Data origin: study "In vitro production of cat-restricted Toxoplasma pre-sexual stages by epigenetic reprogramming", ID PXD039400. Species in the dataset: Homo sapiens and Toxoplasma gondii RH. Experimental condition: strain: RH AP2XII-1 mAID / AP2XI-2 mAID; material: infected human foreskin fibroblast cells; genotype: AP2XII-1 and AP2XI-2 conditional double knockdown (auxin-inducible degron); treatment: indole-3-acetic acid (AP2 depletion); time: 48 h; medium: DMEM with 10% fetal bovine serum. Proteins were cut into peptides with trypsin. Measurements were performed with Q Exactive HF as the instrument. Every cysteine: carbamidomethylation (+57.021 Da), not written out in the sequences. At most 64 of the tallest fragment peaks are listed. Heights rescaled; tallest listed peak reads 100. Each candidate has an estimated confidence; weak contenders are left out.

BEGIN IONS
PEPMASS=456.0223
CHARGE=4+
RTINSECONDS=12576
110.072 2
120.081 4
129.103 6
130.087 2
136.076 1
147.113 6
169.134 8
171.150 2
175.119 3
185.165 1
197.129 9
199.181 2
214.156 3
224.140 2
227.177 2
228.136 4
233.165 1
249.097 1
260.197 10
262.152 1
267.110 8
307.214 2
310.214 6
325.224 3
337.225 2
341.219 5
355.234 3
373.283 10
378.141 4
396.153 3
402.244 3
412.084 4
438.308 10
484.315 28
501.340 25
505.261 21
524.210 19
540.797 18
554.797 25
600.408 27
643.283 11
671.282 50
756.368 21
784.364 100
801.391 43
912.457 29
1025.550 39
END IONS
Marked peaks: 110.07 = immonium H, 120.08 = immonium F, 129.10 = y1-H2O, 130.09 = y1-NH3, 147.11 = y1, 169.13 = int. PV-CO, 197.13 = int. PV, 199.18 = int. IL-CO, 227.18 = int. IL, 228.14 = int. VQ, 249.10 = b2-H2O, 260.20 = y2, 267.11 = b2, 310.21 = int. PVL, 325.22 = int. KPV, 341.22 = int. LVQ, 355.23 = int. QIL, 373.28 = y3, 378.14 = b3-H2O, 396.15 = b3, 438.31 = int. LKPV, 484.32 = y4-NH3, 501.34 = y4, 505.26 = b8++, 524.21 = b4, 554.80 = b9++, 600.41 = y5, 643.28 = a5, 671.28 = b5, 756.37 = a6, 784.36 = b6, 912.46 = b7
Peptide call: HEEQFLKPVLVQILK, 0.99
Formula: C86H141N21O22
Matched intensity: 79%
Backbone bonds with an ion: 13 of 14
Protein match: HEAT repeat-containing protein (BN1205_037700, A0A0F7V611)
Residues: 568-582
Order taken from the database: H1-E2